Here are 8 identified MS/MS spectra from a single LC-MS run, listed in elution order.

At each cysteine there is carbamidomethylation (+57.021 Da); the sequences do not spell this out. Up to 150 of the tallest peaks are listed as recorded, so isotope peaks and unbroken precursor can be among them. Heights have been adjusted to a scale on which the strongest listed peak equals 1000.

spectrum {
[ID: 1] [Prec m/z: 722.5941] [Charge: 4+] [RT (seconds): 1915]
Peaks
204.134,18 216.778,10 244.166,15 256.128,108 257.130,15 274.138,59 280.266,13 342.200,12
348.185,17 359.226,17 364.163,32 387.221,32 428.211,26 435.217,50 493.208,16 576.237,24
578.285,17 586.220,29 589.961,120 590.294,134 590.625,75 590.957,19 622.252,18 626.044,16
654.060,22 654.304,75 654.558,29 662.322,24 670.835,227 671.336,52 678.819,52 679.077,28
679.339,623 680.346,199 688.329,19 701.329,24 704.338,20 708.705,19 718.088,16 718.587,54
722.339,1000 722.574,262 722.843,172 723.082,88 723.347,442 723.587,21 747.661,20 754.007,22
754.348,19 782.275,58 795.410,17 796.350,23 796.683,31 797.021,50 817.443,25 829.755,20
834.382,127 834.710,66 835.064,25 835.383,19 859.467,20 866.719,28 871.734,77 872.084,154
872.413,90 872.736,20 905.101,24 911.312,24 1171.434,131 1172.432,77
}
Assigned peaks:
  204.134 y2 +GK
  364.163 y3 +C
  493.208 y4 +E
  622.252 y5 +E
  782.275 y6 +C
  911.312 y7 +E
  1171.434 y9 +PY
  586.220 y9++
  796.350 y19+++
  871.734 y21+++ +LI
  654.060 y21++++
  678.819 y22++++ +V
  274.138 b3 +SSV
  387.221 b4 +L
  256.128 b3-H2O
  359.226 a4
  718.088 precursor-NH3++++
  722.339 precursor++++
  257.130 b3-H2O iso1
  796.683 y19+++ iso1
  797.021 y19+++ iso2
  1172.432 y9 iso1
Proposed sequence: SSVLIEHQRIHTGEKPYECEECGK via the M+1 peak (prob. 90%)
Bond coverage: 11 of 23 | Protein match: Zinc finger and SCAN domain-containing protein 31 (ZSCAN31, Q96LW9) | Position in protein: 251-274 | Residues whose order the peaks leave open: E6-K15, P16-Y17, G23-K24

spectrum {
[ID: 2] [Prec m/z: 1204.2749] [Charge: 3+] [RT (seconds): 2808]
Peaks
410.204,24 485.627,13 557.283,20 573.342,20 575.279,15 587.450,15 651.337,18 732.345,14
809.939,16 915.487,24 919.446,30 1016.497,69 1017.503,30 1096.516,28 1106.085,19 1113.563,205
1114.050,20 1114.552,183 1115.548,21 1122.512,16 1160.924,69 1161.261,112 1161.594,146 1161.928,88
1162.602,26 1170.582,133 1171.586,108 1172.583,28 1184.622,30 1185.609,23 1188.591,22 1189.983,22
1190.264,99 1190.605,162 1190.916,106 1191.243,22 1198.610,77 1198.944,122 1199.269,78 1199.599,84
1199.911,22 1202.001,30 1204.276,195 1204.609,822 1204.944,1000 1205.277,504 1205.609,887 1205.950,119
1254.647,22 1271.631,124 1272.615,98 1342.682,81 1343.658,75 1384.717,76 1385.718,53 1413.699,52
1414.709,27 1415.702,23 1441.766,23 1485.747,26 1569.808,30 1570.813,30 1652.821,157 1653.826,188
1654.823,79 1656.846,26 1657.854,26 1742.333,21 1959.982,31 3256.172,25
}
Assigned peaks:
  651.337 y6
  919.446 y9 +PGN
  1016.497 y10 +P
  1113.563 y11 +P
  557.283 y11++
  1170.582 y12 +G
  1342.682 y14 +AT
  1413.699 y15 +A
  1652.821 y18 +PAA
  1114.050 y24++
  1271.631 b12
  1384.717 b13 +L
  1441.766 b14 +G
  1569.808 b15 +Q
  1656.846 b16 +S
  1096.516 y11-NH3
  410.204 b4-H2O
  1198.610 precursor-NH3+++
  1204.276 precursor+++
  1017.503 y10 iso1
  1171.586 y12 iso1
  1172.583 y12 iso2
  1198.944 precursor-NH3+++ iso1
  1199.269 precursor-NH3+++ iso2
  1199.599 precursor-NH3+++ iso3
  1385.718 b13 iso1
  1414.709 y15 iso1
  1415.702 y15 iso2
  1570.813 b15 iso1
  1653.826 y18 iso1
  1654.823 y18 iso2
  1657.854 b16 iso1
Proposed sequence: [+43.0058]-SPSLSQSQASRVLGQSSSKPAAAATGPPPGNTSSTQK (prob. 90%)
Bond coverage: 13 of 36 | Protein match: Activity-dependent neuroprotector homeobox protein (ADNP, Q9H2P0) | Position in protein: 409-445 | Residues whose order the peaks leave open: S1-V12, S17-K19, P20-A22, A24-T25, P29-N31, T32-K37

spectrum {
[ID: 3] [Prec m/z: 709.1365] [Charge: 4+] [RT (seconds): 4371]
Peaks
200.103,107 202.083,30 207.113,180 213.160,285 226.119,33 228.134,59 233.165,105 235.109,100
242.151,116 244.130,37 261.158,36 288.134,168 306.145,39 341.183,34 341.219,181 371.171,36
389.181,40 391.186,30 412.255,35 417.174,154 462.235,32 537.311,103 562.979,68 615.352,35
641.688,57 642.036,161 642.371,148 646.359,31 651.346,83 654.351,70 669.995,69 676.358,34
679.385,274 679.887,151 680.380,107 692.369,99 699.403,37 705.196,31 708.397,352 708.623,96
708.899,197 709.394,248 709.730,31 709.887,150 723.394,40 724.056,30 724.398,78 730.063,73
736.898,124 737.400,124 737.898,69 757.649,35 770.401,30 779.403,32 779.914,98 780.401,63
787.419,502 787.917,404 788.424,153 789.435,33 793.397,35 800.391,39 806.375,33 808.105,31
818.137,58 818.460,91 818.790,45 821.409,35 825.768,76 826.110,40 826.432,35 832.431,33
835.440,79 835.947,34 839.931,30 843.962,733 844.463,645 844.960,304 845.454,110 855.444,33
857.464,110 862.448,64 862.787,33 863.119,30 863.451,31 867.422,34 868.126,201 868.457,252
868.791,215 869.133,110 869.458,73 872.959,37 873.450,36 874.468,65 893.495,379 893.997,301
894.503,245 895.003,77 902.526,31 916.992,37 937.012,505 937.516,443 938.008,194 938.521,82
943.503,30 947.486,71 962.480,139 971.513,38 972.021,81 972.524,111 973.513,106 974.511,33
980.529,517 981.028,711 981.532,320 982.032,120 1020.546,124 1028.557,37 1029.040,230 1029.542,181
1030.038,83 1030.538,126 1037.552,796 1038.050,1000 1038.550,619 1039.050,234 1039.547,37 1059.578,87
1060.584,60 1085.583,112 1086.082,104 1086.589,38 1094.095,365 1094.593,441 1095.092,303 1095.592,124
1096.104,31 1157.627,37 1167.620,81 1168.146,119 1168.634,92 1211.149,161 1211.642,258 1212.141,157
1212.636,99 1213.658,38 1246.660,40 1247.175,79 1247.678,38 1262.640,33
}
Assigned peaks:
  679.385 y11++
  736.898 y12++ +D
  787.419 y13++ +T
  843.962 y14++ +L
  562.979 y14+++
  893.495 y15++ +V
  937.012 y16++ +S
  980.529 y17++ +S
  1037.552 y18++ +N
  1094.095 y19++ +L
  1167.620 y20++ +F
  1211.149 y21++ +S
  1246.660 y22++ +A
  213.160 b2 +VL
  341.219 b3 +Q
  412.255 b4 +A
  646.359 b6 +SF
  835.440 y14-NH3++
  971.513 y17-H2O++
  972.021 y17-NH3++
  1028.557 y18-H2O++
  1029.040 y18-NH3++
  1085.583 y19-NH3++
  943.503 b9-NH3
  200.103 int(QA)
  202.083 int(NS)
  207.113 int(SF-CO)
  228.134 int(LN)
  233.165 int(FL-CO)
  235.109 int(SF)
  242.151 int(LQ)
  261.158 int(FL)
  288.134 int(ASF-H2O)
  306.145 int(ASF)
  462.235 int(SFLN)
  679.887 y11++ iso1
  737.400 y12++ iso1
  737.898 y12++ iso2
  787.917 y13++ iso1
  788.424 y13++ iso2
  835.947 y14-NH3++ iso1
  844.463 y14++ iso1
  844.960 y14++ iso2
  845.454 y14++ iso3
  893.997 y15++ iso1
  894.503 y15++ iso2
  895.003 y15++ iso3
  937.516 y16++ iso1
  972.524 y17-NH3++ iso1
  981.028 y17++ iso1
  981.532 y17++ iso2
  982.032 y17++ iso3
  1029.542 y18-NH3++ iso1
  1030.038 y18-NH3++ iso2
  1030.538 y18-NH3++ iso3
  1038.050 y18++ iso1
  1038.550 y18++ iso2
  1039.050 y18++ iso3
  1086.082 y19-NH3++ iso1
  1086.589 y19-NH3++ iso2
  1094.593 y19++ iso1
  1095.092 y19++ iso2
  1095.592 y19++ iso3
  1211.642 y21++ iso1
  1212.141 y21++ iso2
  1212.636 y21++ iso3
Proposed sequence: VLQASFLNSSVLTDEELNRLRAQTK via the M+1 peak (prob. 90%)
Bond coverage: 13 of 24 | Protein match: Zinc fingers and homeoboxes protein 1 (ZHX1, Q9UKY1) | Position in protein: 582-606 | Residues whose order the peaks leave open: V1-L2, E15-K25

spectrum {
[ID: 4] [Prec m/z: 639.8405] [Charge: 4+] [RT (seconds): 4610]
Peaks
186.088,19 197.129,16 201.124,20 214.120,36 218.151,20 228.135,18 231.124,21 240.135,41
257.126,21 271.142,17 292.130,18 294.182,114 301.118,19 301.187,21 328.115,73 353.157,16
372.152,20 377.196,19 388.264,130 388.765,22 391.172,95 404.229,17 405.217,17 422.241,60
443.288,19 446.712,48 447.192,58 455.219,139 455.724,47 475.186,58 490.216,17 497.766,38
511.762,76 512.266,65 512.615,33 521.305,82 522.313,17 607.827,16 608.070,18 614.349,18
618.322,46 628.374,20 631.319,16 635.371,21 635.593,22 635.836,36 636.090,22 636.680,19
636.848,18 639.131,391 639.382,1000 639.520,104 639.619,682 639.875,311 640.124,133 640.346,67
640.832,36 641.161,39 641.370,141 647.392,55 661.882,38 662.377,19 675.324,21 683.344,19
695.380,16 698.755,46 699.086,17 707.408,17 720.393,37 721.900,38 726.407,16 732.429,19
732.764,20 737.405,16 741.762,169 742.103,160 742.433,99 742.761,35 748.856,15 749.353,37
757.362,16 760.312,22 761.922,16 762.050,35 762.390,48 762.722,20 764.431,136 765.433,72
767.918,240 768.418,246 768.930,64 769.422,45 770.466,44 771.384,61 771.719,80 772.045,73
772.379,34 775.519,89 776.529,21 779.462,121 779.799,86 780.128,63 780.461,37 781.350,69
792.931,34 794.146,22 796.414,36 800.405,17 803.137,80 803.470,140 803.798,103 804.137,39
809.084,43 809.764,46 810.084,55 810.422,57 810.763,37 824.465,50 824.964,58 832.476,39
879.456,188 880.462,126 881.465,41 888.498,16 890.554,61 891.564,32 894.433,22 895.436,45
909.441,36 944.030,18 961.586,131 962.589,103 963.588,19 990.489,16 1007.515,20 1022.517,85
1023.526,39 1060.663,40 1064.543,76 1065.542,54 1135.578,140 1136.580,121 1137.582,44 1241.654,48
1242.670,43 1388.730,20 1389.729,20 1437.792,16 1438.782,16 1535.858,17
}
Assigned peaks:
  294.182 y2 +FK
  775.519 y6
  388.264 y6++
  890.554 y7 +D
  961.586 y8 +A
  1060.663 y9 +V
  661.882 y11++ +DF
  1437.792 y12 +D
  767.918 y13++ +P
  824.465 y14++ +I
  888.498 y15++ +Q
  810.084 y20+++
  618.322 b5
  909.441 b7 +YQ
  455.219 b7++
  1022.517 b8 +I
  511.762 b8++
  675.324 b11++ +PDD
  748.856 b12++ +F
  446.712 b7-NH3++
  635.593 precursor-NH3++++
  328.115 int(PDD)
  353.157 int(HSQ)
  405.217 int(YQI)
  475.186 int(PDDF)
  490.216 int(HSQH)
  388.765 y6++ iso1
  455.724 b7++ iso1
  512.266 b8++ iso1
  768.418 y13++ iso1
  776.529 y6 iso1
  810.422 y20+++ iso1
  810.763 y20+++ iso2
  824.964 y14++ iso1
  891.564 y7 iso1
  962.589 y8 iso1
  963.588 y8 iso2
  1023.526 b8 iso1
Proposed sequence: KHSQHYQIPDDFVADVRLIFK (prob. 99%)
Bond coverage: 13 of 20 | Protein match: E3 ubiquitin-protein ligase TRIM33 (TRIM33, Q9UPN9) | Position in protein: 1013-1033 | Residues whose order the peaks leave open: H2-H5, V16-I19, F20-K21

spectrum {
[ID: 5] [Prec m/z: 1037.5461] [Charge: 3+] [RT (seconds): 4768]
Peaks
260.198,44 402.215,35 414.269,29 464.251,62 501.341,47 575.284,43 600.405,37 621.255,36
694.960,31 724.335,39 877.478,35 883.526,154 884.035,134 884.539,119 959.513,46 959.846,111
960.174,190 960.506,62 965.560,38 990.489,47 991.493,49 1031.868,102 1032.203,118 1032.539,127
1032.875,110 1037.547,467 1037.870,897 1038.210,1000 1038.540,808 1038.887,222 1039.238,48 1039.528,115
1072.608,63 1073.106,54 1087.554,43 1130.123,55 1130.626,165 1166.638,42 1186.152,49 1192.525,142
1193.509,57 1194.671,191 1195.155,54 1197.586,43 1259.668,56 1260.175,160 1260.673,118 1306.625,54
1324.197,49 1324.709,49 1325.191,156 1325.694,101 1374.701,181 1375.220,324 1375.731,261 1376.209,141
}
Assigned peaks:
  260.198 y2 +LK
  501.341 y4 +LQ
  600.405 y5 +V
  883.526 y16++
  1072.608 y19++ +NTY
  1130.123 y20++ +D
  1259.668 y22++ +MQ
  1324.197 y23++ +E
  1374.701 y24++ +T
  959.513 y25+++ +K
  464.251 b4
  724.335 b6 +EM
  575.284 b5-H2O
  1197.586 b21-H2O++
  1031.868 precursor-NH3+++
  1037.547 precursor+++
  884.035 y16++ iso1
  884.539 y16++ iso2
  959.846 y25+++ iso1
  960.174 y25+++ iso2
  960.506 y25+++ iso3
  1032.203 precursor-NH3+++ iso1
  1032.539 precursor-NH3+++ iso2
  1032.875 precursor-NH3+++ iso3
  1073.106 y19++ iso1
  1260.175 y22++ iso1
  1260.673 y22++ iso2
  1324.709 y23++ iso1
Proposed sequence: AYKTEMQDNTYPEILRSNLGSVVLQLK (prob. 90%)
Bond coverage: 11 of 26 | Protein match: ATP-dependent RNA helicase DHX15 (DHX15, O43143) | Position in protein: 489-515 | Residues whose order the peaks leave open: A1-Y2, N9-Y11, P12-V22, L24-Q25, L26-K27

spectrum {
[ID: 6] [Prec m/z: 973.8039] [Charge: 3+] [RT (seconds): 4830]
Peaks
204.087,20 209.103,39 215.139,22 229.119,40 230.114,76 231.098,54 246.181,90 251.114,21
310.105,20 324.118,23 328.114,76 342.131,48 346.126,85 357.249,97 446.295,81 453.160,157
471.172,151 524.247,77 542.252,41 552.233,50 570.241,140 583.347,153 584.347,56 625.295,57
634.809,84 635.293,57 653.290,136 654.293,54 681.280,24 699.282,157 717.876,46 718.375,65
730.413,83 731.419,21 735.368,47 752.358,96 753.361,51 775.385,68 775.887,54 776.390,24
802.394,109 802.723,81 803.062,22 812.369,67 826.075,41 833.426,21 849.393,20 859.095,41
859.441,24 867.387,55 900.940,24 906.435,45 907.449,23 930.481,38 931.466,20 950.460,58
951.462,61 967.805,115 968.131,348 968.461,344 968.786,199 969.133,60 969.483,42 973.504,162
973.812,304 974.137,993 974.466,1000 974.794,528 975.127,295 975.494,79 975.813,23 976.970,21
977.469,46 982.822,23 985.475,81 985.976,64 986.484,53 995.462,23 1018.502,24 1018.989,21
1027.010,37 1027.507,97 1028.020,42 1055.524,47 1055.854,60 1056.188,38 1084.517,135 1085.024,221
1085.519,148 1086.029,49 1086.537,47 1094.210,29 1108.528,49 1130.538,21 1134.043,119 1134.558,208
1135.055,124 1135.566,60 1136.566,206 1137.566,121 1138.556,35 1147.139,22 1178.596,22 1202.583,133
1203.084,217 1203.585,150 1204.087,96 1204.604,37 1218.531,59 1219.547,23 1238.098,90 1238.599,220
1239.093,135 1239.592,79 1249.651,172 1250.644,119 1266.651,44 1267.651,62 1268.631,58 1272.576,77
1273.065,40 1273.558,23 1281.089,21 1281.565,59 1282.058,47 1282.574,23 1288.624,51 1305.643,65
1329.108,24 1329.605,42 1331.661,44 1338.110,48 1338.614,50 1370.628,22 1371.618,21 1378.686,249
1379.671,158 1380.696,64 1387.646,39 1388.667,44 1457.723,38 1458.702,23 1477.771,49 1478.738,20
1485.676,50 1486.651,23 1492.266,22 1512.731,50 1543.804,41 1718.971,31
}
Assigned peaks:
  246.181 y2 +VK
  446.295 y4 +SL
  735.368 y6 +CE
  950.460 y8 +TN
  717.876 y13++
  775.385 y14++ +D
  906.435 y16++ +FD
  1027.010 y18++ +QL
  1084.517 y19++ +D
  1134.043 y20++ +V
  1202.583 y21++ +H
  1238.098 y22++ +A
  346.126 b3 +ESE
  653.290 b6 +VAH
  752.358 b7 +V
  867.387 b8 +D
  995.462 b9 +Q
  1108.528 b10 +L
  1370.628 b12 +FD
  1485.676 b13 +D
  985.475 b18++
  215.139 y4-NH3++
  1018.502 y18-NH3++
  328.114 b3-H2O
  1329.108 b24-NH3++
  625.295 a6
  967.805 precursor-H2O+++
  968.131 precursor-NH3+++
  654.293 b6 iso1
  718.375 y13++ iso1
  753.361 b7 iso1
  775.887 y14++ iso1
  776.390 y14++ iso2
  951.462 y8 iso1
  968.461 precursor-NH3+++ iso1
  985.976 b18++ iso1
  986.484 b18++ iso2
  1085.024 y19++ iso1
  1085.519 y19++ iso2
  1086.029 y19++ iso3
  1203.084 y21++ iso1
  1203.585 y21++ iso2
  1204.087 y21++ iso3
  1238.599 y22++ iso1
  1239.093 y22++ iso2
  1239.592 y22++ iso3
  1329.605 b24-NH3++ iso1
Proposed sequence: ESEVAHVDQLFDDASRAVTNCESLVK (prob. 99%)
Bond coverage: 14 of 25 | Protein match: Histone-lysine N-methyltransferase SETDB1 (SETDB1, Q15047) | Position in protein: 72-97 | Residues whose order the peaks leave open: E1-E3, F11-D12, A14-V18, T19-N20, C21-E22, S23-L24, V25-K26

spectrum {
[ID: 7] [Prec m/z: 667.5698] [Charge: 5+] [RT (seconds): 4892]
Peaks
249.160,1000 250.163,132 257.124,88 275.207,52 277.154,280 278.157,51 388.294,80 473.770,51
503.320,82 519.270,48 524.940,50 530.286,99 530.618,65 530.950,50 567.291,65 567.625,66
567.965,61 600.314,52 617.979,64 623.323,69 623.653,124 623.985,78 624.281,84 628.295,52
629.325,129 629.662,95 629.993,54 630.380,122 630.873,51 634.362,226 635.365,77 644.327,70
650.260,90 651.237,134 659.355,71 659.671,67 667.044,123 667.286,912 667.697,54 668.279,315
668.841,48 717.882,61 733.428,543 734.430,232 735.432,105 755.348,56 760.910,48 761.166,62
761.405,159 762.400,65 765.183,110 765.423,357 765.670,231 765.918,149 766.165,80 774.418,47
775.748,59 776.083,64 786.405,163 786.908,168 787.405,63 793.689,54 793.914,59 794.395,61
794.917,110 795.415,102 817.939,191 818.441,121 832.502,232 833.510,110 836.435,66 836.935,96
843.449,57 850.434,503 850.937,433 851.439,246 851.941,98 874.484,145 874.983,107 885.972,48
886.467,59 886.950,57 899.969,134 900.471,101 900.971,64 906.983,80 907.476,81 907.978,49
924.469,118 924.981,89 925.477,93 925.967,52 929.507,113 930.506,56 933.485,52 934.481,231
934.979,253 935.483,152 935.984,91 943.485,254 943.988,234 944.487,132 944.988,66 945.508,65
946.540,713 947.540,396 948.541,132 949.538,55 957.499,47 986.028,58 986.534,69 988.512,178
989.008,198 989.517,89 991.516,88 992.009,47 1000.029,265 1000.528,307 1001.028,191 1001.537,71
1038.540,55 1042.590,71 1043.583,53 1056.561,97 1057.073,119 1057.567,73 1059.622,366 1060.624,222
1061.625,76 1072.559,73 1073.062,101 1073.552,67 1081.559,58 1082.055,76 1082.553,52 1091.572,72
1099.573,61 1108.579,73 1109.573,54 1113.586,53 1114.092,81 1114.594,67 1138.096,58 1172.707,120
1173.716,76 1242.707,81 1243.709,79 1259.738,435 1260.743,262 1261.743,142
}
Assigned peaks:
  275.207 y2 +KK
  388.294 y3 +L
  503.320 y4 +D
  634.362 y5 +M
  733.428 y6 +V
  832.502 y7 +V
  946.540 y8 +N
  473.770 y8++
  1059.622 y9 +L
  1172.707 y10 +L
  1259.738 y11 +S
  630.380 y11++
  277.154 b2 +YI
  519.270 b8++
  1108.579 b9 +A
  924.469 b17++
  988.512 b18++ +Q
  1081.559 b20++ +VS
  1138.096 b21++ +L
  929.507 y8-NH3
  1042.590 y9-NH3
  1242.707 y11-NH3
  1091.572 b9-NH3
  659.355 b11-H2O++
  1072.559 b20-H2O++
  249.160 a2
  250.163 a2 iso1
  278.157 b2 iso1
  635.365 y5 iso1
  734.430 y6 iso1
  735.432 y6 iso2
  833.510 y7 iso1
  930.506 y8-NH3 iso1
  947.540 y8 iso1
  948.541 y8 iso2
  949.538 y8 iso3
  989.008 b18++ iso1
  989.517 b18++ iso2
  1060.624 y9 iso1
  1061.625 y9 iso2
  1073.062 b20-H2O++ iso1
  1082.055 b20++ iso1
  1082.553 b20++ iso2
  1109.573 b9 iso1
  1173.716 y10 iso1
  1243.709 y11-NH3 iso1
  1260.743 y11 iso1
  1261.743 y11 iso2
Proposed sequence: YILTRNFEALNARGGGNQVSLLNVVMDLKK (prob. 99%)
Bond coverage: 15 of 29 | Protein match: Chromodomain-helicase-DNA-binding protein 4 (CHD4, Q14839) | Position in protein: 988-1017 | Residues whose order the peaks leave open: Y1-I2, L3-E8, L10-N17

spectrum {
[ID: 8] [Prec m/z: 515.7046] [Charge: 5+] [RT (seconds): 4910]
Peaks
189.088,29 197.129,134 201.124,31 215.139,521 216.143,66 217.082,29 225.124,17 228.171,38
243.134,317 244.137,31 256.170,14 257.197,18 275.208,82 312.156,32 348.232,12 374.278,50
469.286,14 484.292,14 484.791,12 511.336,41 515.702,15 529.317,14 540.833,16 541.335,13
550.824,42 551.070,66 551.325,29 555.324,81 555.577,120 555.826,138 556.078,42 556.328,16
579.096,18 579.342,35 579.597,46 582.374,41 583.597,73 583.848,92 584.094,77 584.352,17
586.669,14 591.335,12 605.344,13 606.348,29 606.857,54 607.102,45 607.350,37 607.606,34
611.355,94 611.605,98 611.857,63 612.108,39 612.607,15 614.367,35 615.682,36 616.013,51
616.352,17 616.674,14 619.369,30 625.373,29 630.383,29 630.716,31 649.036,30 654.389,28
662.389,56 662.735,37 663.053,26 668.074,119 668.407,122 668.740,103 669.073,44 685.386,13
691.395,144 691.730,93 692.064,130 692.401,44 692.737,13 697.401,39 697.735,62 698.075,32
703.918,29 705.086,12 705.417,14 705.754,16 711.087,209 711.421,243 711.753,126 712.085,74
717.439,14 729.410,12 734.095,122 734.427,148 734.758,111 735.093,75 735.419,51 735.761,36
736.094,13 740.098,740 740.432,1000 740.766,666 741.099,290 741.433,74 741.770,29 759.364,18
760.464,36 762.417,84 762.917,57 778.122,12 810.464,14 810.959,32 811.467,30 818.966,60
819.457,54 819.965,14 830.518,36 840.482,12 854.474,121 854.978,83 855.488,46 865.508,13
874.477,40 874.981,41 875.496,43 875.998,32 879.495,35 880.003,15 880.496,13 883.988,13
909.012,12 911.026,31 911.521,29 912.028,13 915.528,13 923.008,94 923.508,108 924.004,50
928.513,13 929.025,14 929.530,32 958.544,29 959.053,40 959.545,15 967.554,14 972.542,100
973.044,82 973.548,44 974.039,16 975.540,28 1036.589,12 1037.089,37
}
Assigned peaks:
  275.208 y2 +KK
  374.278 y3 +V
  511.336 y4 +H
  256.170 y4++
  582.374 y5 +A
  348.232 y6++ +I
  703.918 y12++
  760.464 y13++ +I
  630.383 y16+++ +NRV
  668.074 y17+++ +L
  711.087 y18+++ +E
  740.098 y19+++ +S
  243.134 b2 +IE
  685.386 b6
  875.496 b15++
  257.197 y2-H2O
  225.124 b2-H2O
  1036.589 b9-H2O
  215.139 a2
  216.143 a2 iso1
  244.137 b2 iso1
  630.716 y16+++ iso1
  668.407 y17+++ iso1
  668.740 y17+++ iso2
  669.073 y17+++ iso3
  711.421 y18+++ iso1
  711.753 y18+++ iso2
  712.085 y18+++ iso3
  740.432 y19+++ iso1
  740.766 y19+++ iso2
  741.099 y19+++ iso3
  875.998 b15++ iso1
Proposed sequence: IEISELNRVIQRLQGEIAHVKK via the M+1 peak (prob. 90%)
Bond coverage: 13 of 21 | Protein match: Keratin, type II cytoskeletal 2 epidermal (KRT2, P35908) | Position in protein: 394-415 | Residues whose order the peaks leave open: I1-E2, N7-V9, Q11-G15

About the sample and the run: The sample was sourced from Homo sapiens. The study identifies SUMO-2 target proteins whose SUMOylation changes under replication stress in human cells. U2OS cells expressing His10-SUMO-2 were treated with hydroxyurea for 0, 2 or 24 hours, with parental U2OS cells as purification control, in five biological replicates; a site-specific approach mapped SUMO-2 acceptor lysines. The sample: strain: U2OS; treatment: untreated; time: 0 h; extract: His10-SUMO-2 conjugate purification (denaturing). Proteolysis was carried out with trypsin. Frag. method: HCD.